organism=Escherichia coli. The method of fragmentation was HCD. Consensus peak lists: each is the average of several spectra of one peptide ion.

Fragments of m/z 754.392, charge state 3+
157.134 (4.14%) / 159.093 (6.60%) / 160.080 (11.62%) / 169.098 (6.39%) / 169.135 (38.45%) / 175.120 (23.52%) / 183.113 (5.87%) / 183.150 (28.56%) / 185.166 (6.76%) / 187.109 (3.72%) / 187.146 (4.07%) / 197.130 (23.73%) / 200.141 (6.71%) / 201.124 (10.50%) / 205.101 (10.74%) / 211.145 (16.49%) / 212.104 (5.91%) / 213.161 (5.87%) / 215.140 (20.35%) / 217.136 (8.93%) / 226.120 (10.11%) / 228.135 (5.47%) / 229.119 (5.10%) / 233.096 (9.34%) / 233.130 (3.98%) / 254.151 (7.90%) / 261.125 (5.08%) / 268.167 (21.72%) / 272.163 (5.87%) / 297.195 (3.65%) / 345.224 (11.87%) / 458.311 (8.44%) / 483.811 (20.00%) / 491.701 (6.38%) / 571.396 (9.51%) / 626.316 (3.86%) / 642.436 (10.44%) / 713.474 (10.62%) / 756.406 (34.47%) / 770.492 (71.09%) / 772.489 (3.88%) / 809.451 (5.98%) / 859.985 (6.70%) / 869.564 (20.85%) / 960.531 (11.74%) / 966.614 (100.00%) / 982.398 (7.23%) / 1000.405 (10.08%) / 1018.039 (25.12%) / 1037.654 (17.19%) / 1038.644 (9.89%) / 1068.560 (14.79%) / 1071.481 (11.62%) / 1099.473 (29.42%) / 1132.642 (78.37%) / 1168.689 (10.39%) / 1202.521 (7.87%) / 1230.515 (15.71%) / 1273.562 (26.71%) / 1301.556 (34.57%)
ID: MTDSNTQLSVM(+15.99)APVGAALLGLR (confidence 0.60) or M(+15.99)TDSNTQLSVMAPVGAALLGLR (confidence 0.40)
Protein match: Regulator of nucleoside diphosphate kinase (rnk, P0AFW4)
Fragment assignments for the first candidate:
966.614 → y10+
770.492 → y8+
175.120 → y1+
268.167 → APV internal
869.564 → y9+
483.811 → y10++
1037.654 → y11+
345.224 → y3+
205.101 → a2+
713.474 → y7+
642.436 → y6+
1038.644 → y11+ isotope
571.396 → y5+
233.096 → b2+
458.311 → y4+
254.151 → PVG internal
228.135 → VGA internal